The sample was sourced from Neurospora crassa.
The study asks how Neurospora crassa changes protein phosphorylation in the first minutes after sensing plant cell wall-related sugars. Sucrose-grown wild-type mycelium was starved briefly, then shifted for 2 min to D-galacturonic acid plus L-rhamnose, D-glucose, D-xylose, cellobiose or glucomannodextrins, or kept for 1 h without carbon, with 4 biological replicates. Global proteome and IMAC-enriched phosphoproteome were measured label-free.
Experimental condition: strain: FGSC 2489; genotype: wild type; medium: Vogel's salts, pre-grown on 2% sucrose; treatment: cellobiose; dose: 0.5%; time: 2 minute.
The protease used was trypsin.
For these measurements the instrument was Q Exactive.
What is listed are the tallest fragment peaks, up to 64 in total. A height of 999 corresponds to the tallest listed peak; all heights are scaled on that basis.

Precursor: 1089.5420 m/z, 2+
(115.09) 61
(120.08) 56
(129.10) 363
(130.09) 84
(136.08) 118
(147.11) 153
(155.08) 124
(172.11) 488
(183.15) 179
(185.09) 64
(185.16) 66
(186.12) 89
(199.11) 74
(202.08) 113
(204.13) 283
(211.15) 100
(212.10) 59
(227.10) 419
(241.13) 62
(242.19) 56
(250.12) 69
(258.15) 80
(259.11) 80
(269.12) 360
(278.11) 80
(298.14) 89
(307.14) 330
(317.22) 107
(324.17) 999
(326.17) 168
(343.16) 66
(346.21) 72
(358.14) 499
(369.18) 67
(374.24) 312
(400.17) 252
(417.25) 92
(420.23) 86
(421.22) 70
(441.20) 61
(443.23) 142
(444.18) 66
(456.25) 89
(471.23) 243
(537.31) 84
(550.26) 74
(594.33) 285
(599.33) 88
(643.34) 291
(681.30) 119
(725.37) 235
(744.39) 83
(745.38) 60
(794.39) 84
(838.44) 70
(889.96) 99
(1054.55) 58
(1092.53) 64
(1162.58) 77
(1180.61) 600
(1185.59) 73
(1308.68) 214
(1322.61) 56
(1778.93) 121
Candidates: {"GGPGMPEMLKPSSAIMGYGLGK": 0.99}
Modified residues: none
Monoisotopic mass: 2177.0683 Da
Precursor mass error: +0.5 ppm
Intensity explained: 48%
Cleavages seen: 12 of 21
Measured neutral mass: 2177.069 Da
Order not fixed by the main ion series: G1-P3, P6-K10, P11-A14
Ions assigned:
| m/z | ion |
|---|---|
| 147.11 | y1 |
| 204.13 | y2 |
| 317.22 | y3 |
| 374.24 | y4 |
| 537.31 | y5 |
| 594.33 | y6 |
| 725.37 | y7 |
| 838.44 | y8 |
| 1180.61 | y12 |
| 1778.93 | y17 |
| 889.96 | y17^2+ |
| 212.10 | b3 |
| 269.12 | b4 |
| 400.17 | b5 |
| 129.10 | y1-H2O |
| 130.09 | y1-NH3 |
| 186.12 | y2-H2O |
| 1162.58 | y12-H2O |
| 1322.61 | b14-H2O |
| 241.13 | a4 |
| 278.11 | int GYG |
| 343.16 | int PSSA |
| 358.14 | int MPE |
| 456.25 | int PSSAI |
| 471.23 | int PEML |
| 599.33 | int PEMLK |
| 136.08 | Y immonium |